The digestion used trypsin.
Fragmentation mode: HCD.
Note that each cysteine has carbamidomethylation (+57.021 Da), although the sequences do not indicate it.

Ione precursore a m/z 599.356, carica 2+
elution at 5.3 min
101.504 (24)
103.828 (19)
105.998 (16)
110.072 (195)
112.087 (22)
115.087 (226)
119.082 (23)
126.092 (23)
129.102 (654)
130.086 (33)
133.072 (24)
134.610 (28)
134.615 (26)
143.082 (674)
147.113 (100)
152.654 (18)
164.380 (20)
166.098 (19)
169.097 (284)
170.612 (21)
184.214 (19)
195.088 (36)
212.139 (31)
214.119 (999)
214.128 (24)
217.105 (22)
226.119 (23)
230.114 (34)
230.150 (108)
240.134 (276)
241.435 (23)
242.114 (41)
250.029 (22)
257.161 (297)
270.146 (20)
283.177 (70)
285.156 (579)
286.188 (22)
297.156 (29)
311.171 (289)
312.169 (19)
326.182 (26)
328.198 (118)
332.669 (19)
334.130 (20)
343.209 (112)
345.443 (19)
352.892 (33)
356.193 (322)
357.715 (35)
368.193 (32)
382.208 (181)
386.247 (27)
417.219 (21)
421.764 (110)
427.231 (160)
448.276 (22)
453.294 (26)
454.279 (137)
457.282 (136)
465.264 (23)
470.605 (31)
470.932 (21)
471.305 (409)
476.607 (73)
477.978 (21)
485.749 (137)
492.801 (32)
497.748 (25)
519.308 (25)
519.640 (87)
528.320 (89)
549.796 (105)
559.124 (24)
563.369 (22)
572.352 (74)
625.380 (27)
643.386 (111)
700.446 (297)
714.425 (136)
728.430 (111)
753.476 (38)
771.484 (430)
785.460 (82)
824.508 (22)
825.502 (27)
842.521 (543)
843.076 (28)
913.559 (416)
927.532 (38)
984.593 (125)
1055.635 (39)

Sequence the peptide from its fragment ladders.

Neutral mass 1196.697 Da (precursor m/z 599.356, 2+).

y series from the C-terminal end, starting value H2O + H+ (19.018):
y1 147.113: +128.095 = K
y(n) 471.305: +324.192 = a gap (residues unknown)
y(n) 700.446: +229.141 = tentatively K + T, order unknown
y(n) 771.484: +71.038 = A
y(n) 842.521: +71.037 = A
y(n) 913.559: +71.038 = A
y(n) 984.593: +71.034 = A
y(n) 1055.635: +71.042 = A
How far from the last y ion to MH+? 142.07 = a mass that would fit A + A

The b ladder begins at 1.007 (a proton) and is read from the N-terminus:
b2 143.082: +142.075 = a mass that would fit A + A
b3 214.119: +71.037 = A
b4 285.156: +71.037 = A
b5 356.193: +71.037 = A
b6 427.231: +71.038 = A

So far the sequence reads {142.075}AAAAA{229.141}{324.192}K, with masses in place of the unread parts.

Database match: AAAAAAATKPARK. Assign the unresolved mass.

142.075 = AA (calculated 142.074)
229.141 = TK (calculated 229.143)
324.192 = PAR (calculated 324.191)
The peptide's calculated mass is 1196.699 Da.

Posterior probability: 0.99
Fragment matches: b3 214.119, b2 143.082, y1-H2O 129.102, b4 285.156, y8 842.521, y7 771.484, y9 913.559, y4 471.305, b5 356.193, a4 257.161, y6 700.446, internal PA 169.097, a2 115.087, b6 427.231, y4-NH3 454.279, y9^2 457.282, y10 984.593, a5 328.198, y8^2 421.764, internal TK 230.150, y1 147.113, y11^2 528.320, y11 1055.635, y7-H2O 753.476, y1-NH3 130.086, y10^2 492.801, internal TK-H2O 212.139, y7^2 386.247, y8-NH3 825.502, y4-H2O 453.294, y8-H2O 824.508, y9-H2O^2 448.276, imm R-NH3 112.087, y2-NH3 286.188